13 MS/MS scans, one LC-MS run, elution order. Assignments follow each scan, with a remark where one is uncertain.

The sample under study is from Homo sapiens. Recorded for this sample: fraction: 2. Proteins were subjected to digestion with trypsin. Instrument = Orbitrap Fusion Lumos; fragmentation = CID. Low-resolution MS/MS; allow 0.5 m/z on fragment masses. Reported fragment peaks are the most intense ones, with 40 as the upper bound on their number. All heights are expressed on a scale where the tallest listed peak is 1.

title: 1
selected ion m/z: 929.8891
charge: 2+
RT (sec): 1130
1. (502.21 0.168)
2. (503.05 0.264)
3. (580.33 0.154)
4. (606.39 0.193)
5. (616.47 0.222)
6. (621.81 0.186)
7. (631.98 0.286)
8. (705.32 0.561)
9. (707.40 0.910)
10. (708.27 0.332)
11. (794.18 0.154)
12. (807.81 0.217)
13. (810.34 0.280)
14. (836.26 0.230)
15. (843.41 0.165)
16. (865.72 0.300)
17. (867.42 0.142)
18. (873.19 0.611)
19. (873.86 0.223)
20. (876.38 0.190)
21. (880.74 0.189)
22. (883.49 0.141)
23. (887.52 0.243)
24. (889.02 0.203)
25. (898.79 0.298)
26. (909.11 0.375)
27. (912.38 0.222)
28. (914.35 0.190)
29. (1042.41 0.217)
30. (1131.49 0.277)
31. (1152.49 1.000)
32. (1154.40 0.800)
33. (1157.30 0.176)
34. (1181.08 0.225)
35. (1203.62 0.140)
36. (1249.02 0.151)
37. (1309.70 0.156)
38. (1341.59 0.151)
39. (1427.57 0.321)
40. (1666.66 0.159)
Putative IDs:
* (tmt)-SDASDMNSDTSPSC(cam)R | 99%
Peak labels: 1152.49 -> b9, 707.40 -> y6, 1154.40 -> y10, 705.32 -> b5, 909.11 -> y8, 708.27 -> y6 iso1, 1427.57 -> y13, 836.26 -> b6, 606.39 -> y5, 502.21 -> y4-NH3, 1666.66 -> b14-H2O

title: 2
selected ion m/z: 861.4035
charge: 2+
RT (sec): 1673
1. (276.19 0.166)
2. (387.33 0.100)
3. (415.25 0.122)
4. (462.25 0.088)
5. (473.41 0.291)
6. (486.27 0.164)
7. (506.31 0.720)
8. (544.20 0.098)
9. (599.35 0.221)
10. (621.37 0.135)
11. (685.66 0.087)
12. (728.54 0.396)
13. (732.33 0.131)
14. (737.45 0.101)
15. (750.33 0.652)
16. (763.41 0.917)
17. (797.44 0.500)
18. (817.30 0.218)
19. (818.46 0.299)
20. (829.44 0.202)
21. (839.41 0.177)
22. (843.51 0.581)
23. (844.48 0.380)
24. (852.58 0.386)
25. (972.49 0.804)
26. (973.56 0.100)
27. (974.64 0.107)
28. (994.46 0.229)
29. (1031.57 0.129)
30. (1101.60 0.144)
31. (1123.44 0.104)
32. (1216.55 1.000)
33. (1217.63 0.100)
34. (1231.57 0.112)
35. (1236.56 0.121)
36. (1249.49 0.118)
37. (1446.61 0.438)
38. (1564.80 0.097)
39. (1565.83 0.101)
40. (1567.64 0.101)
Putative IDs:
* (tmt)-GQALEEDEDTETR | 99%
Peak labels: 1216.55 -> b9, 972.49 -> b7, 506.31 -> y4, 750.33 -> y6, 1446.61 -> b11, 728.54 -> b5, 852.58 -> prec-H2O^2, 994.46 -> y8, 599.35 -> b4, 829.44 -> a6, 839.41 -> b6-H2O, 276.19 -> y2, 486.27 -> b3, 1101.60 -> b8, 621.37 -> y5, 732.33 -> y6-H2O, 415.25 -> b2, 1236.56 -> y10, 1123.44 -> y9, 387.33 -> a2, 973.56 -> b7 iso1, 1217.63 -> b9 iso1

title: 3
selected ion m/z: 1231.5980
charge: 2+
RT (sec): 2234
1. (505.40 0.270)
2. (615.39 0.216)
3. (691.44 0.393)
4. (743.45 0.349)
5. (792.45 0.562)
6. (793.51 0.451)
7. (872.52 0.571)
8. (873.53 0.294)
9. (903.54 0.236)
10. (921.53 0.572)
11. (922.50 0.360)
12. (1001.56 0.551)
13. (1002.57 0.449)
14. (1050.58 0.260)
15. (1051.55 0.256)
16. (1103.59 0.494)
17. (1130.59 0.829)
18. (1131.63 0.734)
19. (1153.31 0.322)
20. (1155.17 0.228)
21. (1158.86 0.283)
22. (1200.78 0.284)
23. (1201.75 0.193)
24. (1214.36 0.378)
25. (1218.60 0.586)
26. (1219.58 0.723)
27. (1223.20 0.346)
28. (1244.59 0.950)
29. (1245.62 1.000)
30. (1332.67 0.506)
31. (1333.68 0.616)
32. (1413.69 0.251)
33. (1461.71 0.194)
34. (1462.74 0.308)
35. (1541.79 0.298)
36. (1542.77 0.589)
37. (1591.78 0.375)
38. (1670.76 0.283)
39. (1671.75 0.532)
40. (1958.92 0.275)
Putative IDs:
* (ac)-SQK(tmt)QEEENPAEETGEEK(tmt) | 99%
Peak labels: 1244.59 -> b8, 1130.59 -> b7, 1131.63 -> b7 iso1, 1218.60 -> y9, 921.53 -> y6, 872.52 -> b5, 792.45 -> y5, 1001.56 -> b6, 1332.67 -> y10, 1002.57 -> b6 iso1, 691.44 -> y4, 922.50 -> y6 iso1, 743.45 -> b4, 1541.79 -> b11, 873.53 -> b5 iso1, 1670.76 -> b12, 505.40 -> y2, 1050.58 -> y7, 903.54 -> y6-H2O, 615.39 -> b3, 1461.71 -> y11

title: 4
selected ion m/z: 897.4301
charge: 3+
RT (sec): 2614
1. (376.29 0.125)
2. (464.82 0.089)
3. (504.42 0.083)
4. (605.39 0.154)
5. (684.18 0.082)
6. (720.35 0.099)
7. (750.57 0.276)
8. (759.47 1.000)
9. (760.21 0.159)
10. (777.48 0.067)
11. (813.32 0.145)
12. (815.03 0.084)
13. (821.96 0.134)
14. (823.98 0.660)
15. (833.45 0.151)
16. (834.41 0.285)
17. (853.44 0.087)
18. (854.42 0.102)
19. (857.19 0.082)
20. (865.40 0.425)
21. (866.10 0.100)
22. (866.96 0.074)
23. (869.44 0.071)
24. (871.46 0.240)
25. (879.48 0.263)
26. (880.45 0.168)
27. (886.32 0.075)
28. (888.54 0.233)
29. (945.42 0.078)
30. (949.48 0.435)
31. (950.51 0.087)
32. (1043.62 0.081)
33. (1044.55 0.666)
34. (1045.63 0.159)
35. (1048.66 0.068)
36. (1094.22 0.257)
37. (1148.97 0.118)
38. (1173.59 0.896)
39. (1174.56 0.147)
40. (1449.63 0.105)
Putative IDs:
* (tmt)-EGTENQGVEPQDEVDGGDTQK(tmt) | 99%
Peak labels: 759.47 -> y12^2, 1173.59 -> b9, 1044.55 -> b8, 823.98 -> y13^2, 949.48 -> y7, 834.41 -> y6, 750.57 -> y12-H2O^2, 1094.22 -> b19^2, 871.46 -> b14^2 or b6-NH3, 888.54 -> b6, 1045.63 -> b8 iso1, 605.39 -> y3, 1174.56 -> b9 iso1, 821.96 -> b13^2, 376.29 -> y1, 1148.97 -> b20-H2O^2, 720.35 -> y4, 950.51 -> y7 iso1, 815.03 -> y13-H2O^2, 504.42 -> y2, 1043.62 -> b18^2, 945.42 -> b7, 1048.66 -> y8, 777.48 -> y5

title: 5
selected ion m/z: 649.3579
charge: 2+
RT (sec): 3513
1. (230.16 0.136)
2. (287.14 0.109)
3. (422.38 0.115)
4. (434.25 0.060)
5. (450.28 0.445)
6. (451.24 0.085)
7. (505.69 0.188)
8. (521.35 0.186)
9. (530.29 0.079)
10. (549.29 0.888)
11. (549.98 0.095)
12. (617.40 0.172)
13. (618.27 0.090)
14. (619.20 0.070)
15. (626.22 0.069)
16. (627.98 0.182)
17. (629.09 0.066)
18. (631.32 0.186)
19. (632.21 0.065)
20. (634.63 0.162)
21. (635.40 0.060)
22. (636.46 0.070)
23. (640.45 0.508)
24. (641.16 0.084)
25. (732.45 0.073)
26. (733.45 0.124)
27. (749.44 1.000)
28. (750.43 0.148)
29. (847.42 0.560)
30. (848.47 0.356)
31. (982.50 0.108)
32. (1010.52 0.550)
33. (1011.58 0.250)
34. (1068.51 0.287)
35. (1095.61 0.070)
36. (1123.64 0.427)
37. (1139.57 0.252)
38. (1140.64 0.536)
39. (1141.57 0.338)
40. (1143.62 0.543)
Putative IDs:
* (tmt)-GYVPSNYIR | 99%
Peak labels: 749.44 -> y6, 549.29 -> b3, 847.42 -> b6, 1010.52 -> b7, 640.45 -> prec-H2O^2, 450.28 -> b2, 1123.64 -> b8, 848.47 -> y7, 1011.58 -> y8, 521.35 -> a3, 750.43 -> y6 iso1, 733.45 -> b5, 422.38 -> a2, 287.14 -> b1, 982.50 -> a7, 451.24 -> y3, 641.16 -> prec-NH3^2, 732.45 -> y6-NH3, 1095.61 -> a8, 434.25 -> y3-NH3

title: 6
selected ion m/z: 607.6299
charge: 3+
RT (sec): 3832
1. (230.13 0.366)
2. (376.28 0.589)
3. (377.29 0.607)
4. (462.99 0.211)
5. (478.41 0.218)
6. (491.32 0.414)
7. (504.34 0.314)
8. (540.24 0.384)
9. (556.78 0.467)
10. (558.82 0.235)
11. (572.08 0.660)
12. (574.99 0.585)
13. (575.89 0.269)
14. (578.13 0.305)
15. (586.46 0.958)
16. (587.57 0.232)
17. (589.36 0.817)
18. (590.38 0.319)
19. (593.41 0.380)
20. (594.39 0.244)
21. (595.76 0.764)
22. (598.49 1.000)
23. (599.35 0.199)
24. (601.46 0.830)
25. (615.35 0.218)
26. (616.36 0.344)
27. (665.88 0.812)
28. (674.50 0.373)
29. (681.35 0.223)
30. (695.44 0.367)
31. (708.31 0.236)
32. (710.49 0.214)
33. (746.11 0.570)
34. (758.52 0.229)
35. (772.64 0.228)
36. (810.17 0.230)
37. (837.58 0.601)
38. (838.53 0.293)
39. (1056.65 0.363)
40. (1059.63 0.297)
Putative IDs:
* (tmt)-YSSNLGNFNYEQR | 60%
Peak labels: 556.78 -> b8^2, 695.44 -> b10^2, 681.35 -> b4

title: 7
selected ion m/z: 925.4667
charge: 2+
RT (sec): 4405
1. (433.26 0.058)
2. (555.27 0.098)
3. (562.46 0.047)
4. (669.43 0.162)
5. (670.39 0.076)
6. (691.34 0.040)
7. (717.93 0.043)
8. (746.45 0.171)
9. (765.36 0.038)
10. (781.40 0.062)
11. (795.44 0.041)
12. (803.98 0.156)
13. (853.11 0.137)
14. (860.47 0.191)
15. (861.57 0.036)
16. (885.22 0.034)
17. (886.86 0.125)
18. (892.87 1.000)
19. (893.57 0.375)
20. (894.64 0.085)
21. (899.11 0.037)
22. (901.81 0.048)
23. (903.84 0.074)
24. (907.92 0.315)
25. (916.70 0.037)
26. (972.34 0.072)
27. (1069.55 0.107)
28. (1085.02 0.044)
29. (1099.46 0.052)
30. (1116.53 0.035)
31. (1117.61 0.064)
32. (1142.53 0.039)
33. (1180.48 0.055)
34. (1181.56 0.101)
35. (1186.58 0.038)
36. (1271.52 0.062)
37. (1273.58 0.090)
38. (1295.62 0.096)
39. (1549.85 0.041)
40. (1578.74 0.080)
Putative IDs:
* (tmt)-AYLSSGGGFPEGPEPR | 90%
Peak labels: 1069.55 -> b9, 555.27 -> y5, 1295.62 -> b11, 1273.58 -> y13, 1578.74 -> b14, 781.40 -> y7, 1099.46 -> y11, 1549.85 -> y15, 1186.58 -> y12, 916.70 -> prec-H2O^2

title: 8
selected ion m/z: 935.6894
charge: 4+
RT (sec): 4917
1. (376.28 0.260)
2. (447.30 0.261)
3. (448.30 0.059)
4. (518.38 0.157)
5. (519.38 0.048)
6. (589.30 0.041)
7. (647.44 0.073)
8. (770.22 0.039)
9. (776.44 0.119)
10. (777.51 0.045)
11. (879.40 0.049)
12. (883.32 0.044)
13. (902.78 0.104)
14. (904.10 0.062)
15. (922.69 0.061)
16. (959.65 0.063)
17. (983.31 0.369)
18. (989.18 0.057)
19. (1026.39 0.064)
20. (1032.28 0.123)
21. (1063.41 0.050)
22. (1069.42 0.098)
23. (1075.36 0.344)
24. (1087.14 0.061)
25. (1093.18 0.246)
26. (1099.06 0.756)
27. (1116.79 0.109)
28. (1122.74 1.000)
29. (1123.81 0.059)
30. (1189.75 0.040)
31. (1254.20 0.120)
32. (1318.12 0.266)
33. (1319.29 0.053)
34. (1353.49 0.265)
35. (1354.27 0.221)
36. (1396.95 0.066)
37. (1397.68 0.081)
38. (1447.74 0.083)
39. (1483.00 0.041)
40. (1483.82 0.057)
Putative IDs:
* (ac)-AGVEEVAASGSHLNGDLDPDDREEGAASTAEEAAK(tmt) | 90%
Peak labels: 1353.49 -> b27^2, 447.30 -> y2, 376.28 -> y1, 518.38 -> y3, 776.44 -> y5, 902.78 -> b27^3, 647.44 -> y4, 1396.95 -> b28^2, 448.30 -> y2 iso1, 519.38 -> y3 iso1, 777.51 -> y5 iso1, 589.30 -> y10^2, 1483.00 -> b30^2

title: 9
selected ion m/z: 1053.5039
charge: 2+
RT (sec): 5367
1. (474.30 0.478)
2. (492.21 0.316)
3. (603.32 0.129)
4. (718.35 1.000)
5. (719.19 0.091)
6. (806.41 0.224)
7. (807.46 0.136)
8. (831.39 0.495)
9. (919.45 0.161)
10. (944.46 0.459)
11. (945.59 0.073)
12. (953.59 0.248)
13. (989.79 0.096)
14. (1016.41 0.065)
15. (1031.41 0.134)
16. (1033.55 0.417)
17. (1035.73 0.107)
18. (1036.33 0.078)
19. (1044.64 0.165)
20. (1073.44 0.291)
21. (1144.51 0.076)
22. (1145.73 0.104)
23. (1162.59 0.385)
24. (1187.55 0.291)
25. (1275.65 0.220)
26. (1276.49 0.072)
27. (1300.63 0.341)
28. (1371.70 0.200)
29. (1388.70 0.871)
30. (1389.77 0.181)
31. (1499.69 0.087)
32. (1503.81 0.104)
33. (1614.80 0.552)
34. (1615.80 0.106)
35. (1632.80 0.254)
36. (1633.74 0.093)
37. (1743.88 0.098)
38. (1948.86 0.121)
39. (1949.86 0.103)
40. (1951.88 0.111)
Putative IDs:
* (tmt)-EDEDLIENLAQDETSR | 99%
Peak labels: 718.35 -> b4, 1388.70 -> y12, 1614.80 -> b12, 831.39 -> b5, 474.30 -> b2, 944.46 -> b6, 1033.55 -> y9, 1162.59 -> y10, 1300.63 -> b9, 492.21 -> y4, 1187.55 -> b8, 1073.44 -> b7, 1632.80 -> y14, 806.41 -> y7, 1275.65 -> y11, 1371.70 -> b10, 1389.77 -> y12 iso1, 1044.64 -> prec-H2O^2, 919.45 -> y8, 807.46 -> y7 iso1, 603.32 -> b3, 1503.81 -> y13, 1743.88 -> b13, 1633.74 -> y14 iso1, 719.19 -> b4 iso1, 1499.69 -> b11, 1144.51 -> y10-H2O, 945.59 -> b6 iso1, 1276.49 -> y11 iso1, 1016.41 -> y9-NH3

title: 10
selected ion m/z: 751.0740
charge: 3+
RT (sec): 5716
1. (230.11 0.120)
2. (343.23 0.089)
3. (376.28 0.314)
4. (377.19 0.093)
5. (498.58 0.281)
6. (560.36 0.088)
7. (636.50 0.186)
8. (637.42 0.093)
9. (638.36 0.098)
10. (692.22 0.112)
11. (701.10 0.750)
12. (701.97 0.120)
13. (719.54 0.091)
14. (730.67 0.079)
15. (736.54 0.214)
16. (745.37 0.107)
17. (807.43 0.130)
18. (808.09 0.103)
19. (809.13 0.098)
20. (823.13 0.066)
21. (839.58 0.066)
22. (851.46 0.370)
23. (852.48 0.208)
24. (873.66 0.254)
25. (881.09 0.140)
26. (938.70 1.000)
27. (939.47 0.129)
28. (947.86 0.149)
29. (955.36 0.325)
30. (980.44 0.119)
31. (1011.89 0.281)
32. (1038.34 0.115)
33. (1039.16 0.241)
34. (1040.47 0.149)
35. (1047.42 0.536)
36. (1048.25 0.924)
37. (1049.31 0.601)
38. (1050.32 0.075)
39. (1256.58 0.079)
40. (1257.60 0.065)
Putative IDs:
* (tmt)-LYTEDEFEK(tmt)FDK(tmt) | 99%
Peak labels: 938.70 -> b11^2, 701.10 -> y7^2, 851.46 -> b5, 955.36 -> y11^2, 376.28 -> y1, 498.58 -> y4^2, 873.66 -> y10^2, 736.54 -> b4, 852.48 -> b5 iso1, 636.50 -> y6^2, 881.09 -> b10^2, 807.43 -> b9^2, 980.44 -> b6, 745.37 -> prec-H2O^3, 638.36 -> y3, 377.19 -> y1 iso1, 343.23 -> b1, 1256.58 -> b8, 823.13 -> y9^2, 1257.60 -> b8 iso1

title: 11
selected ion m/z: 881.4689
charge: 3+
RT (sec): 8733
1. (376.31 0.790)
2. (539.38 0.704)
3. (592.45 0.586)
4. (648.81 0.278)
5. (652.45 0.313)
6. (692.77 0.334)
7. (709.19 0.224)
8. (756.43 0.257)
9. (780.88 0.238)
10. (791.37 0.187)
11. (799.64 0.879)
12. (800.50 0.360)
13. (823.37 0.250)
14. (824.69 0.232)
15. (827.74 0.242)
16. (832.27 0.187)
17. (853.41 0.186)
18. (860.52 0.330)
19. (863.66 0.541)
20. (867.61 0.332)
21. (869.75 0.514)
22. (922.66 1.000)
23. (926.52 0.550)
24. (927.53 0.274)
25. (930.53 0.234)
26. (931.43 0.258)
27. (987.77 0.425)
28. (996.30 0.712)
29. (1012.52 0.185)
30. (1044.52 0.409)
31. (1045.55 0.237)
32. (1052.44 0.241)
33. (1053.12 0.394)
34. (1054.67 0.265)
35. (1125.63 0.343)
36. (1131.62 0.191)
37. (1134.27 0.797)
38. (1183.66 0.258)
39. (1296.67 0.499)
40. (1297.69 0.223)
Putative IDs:
* (tmt)-QLENLVQELSQSNMM(ox)LYK(tmt) | 95%
Peak labels: 922.66 -> b14^2, 799.64 -> y4 or b12^2, 1134.27 -> b17^2, 376.31 -> y1, 996.30 -> b15^2, 539.38 -> y2, 926.52 -> b6, 1296.67 -> b9, 1044.52 -> y6, 692.77 -> b10^2, 652.45 -> y3, 648.81 -> b9^2, 927.53 -> b6 iso1, 1054.67 -> b7, 1183.66 -> b8, 756.43 -> b11^2, 1052.44 -> b16^2, 1045.55 -> y6 iso1, 930.53 -> y5, 1297.69 -> b9 iso1, 1131.62 -> y7

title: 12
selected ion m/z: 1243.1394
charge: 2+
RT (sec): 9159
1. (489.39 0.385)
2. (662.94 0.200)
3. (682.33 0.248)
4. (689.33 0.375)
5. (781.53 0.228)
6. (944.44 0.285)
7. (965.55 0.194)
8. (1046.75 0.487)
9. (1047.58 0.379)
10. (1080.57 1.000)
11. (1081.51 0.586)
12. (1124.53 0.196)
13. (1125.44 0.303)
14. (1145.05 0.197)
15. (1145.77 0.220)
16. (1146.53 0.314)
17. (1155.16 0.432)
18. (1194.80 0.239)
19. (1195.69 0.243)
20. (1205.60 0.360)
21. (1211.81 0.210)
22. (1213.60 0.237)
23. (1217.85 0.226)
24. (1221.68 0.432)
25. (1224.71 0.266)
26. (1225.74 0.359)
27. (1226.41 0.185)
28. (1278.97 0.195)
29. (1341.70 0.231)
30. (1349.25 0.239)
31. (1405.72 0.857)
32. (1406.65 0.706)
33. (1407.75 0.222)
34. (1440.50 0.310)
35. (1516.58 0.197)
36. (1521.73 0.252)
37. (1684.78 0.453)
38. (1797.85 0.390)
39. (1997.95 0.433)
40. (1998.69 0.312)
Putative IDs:
* (tmt)-SGDTVLYDMEVGSALLTLESR | 90%
Peak labels: 1080.57 -> b8, 1405.72 -> y13, 1406.65 -> y13 iso1, 1081.51 -> b8 iso1, 1046.75 -> y10, 489.39 -> b3, 1047.58 -> y10 iso1, 689.33 -> b5, 1145.77 -> y11, 1211.81 -> b9, 965.55 -> b7

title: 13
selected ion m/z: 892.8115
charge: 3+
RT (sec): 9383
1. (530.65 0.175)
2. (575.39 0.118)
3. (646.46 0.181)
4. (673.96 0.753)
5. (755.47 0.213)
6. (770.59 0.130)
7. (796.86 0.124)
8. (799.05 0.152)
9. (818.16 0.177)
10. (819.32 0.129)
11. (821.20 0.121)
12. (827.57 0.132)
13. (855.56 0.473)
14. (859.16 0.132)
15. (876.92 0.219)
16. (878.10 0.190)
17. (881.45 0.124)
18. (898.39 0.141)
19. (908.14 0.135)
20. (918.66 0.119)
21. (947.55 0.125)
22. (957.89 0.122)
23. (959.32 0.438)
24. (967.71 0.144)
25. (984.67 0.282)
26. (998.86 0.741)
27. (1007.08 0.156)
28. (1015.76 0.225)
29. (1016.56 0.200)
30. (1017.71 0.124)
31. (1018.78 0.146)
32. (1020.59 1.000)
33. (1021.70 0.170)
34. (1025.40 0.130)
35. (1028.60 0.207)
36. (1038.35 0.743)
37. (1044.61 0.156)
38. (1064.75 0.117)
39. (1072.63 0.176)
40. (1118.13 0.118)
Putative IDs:
* (tmt)-IEAVLPQC(cam)DLNNLSSFATSVLR | 60%
Peak labels: 855.56 -> b13^2, 755.47 -> b5, 646.46 -> y6, 799.05 -> b12^2, 967.71 -> y9, 575.39 -> y5